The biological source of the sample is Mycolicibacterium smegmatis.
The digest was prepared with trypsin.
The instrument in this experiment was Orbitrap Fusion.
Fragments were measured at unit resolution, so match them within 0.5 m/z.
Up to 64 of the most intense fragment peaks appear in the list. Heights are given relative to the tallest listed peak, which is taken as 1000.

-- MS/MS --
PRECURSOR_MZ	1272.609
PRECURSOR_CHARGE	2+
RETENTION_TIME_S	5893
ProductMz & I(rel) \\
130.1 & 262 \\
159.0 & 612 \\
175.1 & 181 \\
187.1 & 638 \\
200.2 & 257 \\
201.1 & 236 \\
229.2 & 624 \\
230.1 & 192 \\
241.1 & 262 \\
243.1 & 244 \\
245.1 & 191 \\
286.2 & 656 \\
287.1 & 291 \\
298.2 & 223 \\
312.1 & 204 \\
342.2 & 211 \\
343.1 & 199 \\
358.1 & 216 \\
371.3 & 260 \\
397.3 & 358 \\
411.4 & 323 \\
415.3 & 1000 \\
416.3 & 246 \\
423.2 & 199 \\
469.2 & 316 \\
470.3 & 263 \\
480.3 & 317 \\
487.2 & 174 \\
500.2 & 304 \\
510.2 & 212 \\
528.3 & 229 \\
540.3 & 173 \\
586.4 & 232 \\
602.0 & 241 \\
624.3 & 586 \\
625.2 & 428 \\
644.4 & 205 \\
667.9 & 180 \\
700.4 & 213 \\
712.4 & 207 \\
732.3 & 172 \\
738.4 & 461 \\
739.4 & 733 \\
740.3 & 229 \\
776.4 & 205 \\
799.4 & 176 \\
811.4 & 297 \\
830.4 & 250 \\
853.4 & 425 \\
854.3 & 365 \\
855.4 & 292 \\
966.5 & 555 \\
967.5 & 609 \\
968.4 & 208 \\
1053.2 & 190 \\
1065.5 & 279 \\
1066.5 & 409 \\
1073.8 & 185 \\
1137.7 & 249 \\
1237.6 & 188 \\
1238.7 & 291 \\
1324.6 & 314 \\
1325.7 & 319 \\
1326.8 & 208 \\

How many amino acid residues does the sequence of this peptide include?
It has 24 residues.

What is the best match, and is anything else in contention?
#1 SVVELEDGVYESTAVIDNGSFGTR: 0.99

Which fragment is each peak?
a2+ 159.0; y1+ 175.1; b2+ 187.1; b3+ 286.2; b4-H2O+ 397.3; b4+ 415.3; b4+ isotope 416.3; y4+ 480.3; b5+ 528.3; y6+ 624.3; y7+ 738.4; b8-H2O+ 811.4; y8+ 853.4; y9+ 966.5; y10+ or y20++ 1065.5; y12+ 1237.6; y13+ 1324.6; y13+ isotope 1325.7